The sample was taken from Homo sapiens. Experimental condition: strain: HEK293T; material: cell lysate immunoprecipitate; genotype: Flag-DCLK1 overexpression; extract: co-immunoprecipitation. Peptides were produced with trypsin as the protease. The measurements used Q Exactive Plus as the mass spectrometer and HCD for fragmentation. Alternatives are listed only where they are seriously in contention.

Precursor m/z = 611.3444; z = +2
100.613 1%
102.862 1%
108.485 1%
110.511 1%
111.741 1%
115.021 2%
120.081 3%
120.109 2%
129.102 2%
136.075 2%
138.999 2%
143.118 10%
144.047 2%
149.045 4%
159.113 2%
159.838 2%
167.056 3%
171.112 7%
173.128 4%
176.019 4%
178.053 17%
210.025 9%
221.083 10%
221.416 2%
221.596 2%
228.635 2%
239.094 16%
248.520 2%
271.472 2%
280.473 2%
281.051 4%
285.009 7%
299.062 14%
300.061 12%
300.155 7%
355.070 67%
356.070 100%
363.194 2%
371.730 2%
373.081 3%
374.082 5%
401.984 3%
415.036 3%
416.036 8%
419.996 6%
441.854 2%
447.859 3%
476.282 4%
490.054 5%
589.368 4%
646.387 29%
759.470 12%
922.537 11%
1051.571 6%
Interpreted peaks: 646.387 = y(6), 759.470 = y(7), 922.537 = y(8), 143.118 = a(2), 300.155 = b(3), 171.112 = b(2), 1051.571 = y(9), 371.730 = y(7)-NH3^2+, 136.075 = imm. Y
Top candidate: AVEYLRLSTVA (prob. 60%); alternatively none of these (prob. 40%)
Measured neutral mass: 1220.674 Da